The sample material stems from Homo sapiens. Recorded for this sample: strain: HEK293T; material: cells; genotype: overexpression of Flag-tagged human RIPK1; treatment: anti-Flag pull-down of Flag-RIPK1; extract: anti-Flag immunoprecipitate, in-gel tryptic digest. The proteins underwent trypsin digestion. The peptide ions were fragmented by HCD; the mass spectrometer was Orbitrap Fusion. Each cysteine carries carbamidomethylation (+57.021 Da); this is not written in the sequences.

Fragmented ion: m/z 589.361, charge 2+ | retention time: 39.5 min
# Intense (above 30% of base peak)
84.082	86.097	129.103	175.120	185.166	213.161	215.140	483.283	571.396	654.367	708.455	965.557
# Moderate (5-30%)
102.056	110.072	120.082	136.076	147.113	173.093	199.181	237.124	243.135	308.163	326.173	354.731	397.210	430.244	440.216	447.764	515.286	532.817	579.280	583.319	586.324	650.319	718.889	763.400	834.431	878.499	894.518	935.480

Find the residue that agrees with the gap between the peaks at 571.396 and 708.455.
Delta = 137.059; match: histidine (H) (residue mass 137.059).

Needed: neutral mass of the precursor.
The value is 1176.707 Da, the product of (m/z − 1.00728) and 2.

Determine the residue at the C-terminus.
That is arginine (R).

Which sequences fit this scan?
LVAGEHGLIIR, very high, 99%

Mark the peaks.
ion	m/z
imm(L/I)	86.097
imm(E)	102.056
imm(H)	110.072
y1	175.120
a2	185.166
b2	213.161
y6(2+)	354.731
y8(2+)	447.764
y9(2+)	483.283
y10(2+)	532.817
y5	571.396
y6	708.455
y8	894.518
y9	965.557

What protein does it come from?
Nardilysin (NRDC, O43847), residues 752 to 762.

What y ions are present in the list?
y1, y5, y6, y8, y9 and y10.

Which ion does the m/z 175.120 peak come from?
Identity of m/z 175.120: y1 - the last residue (R), charge 1+.

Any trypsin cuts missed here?
No.